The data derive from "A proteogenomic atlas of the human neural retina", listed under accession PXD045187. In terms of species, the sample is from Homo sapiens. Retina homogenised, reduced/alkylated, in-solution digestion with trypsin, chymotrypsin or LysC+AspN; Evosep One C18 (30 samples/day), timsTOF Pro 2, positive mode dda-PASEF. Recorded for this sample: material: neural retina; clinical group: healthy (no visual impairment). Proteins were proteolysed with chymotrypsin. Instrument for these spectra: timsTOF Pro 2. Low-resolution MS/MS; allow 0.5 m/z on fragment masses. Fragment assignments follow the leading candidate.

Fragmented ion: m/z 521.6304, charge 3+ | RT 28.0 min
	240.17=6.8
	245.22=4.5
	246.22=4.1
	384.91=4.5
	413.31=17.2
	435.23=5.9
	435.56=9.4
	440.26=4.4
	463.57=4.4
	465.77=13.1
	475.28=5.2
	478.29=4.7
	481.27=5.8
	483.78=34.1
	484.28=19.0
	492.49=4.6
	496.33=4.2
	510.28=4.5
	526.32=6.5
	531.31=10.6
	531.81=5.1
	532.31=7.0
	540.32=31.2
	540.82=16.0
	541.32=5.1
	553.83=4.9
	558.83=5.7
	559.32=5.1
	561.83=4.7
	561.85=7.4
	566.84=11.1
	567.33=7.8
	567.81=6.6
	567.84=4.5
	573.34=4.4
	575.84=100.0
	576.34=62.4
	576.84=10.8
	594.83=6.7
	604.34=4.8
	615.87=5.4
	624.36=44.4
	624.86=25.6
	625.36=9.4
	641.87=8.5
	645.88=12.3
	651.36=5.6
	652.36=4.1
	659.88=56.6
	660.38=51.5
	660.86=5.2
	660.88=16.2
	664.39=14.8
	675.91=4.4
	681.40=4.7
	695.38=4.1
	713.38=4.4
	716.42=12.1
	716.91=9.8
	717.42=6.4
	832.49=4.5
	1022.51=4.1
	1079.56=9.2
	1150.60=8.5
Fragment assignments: 245.22 y2 +LI, 413.31 y4 +PA, 484.28 y5 +A, 664.39 b6, 483.78 b9++ +NST, 1079.56 b10 +I, 540.32 b10++, 1150.60 b11 +A, 624.36 b12++ +P, 659.88 b13++ +A, 716.42 b14++ +L, 531.31 b10-H2O++
Plausible peptides:
1. KAVDHINSTIAPALI	strong, 90%
PTMs: none
Matched intensity: 32%
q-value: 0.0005
Protein: Gamma-enolase (ENO2, P09104)
Residues: 64-78
Organism: Homo sapiens
Stretches of unproven order: K1-I6, N7-T9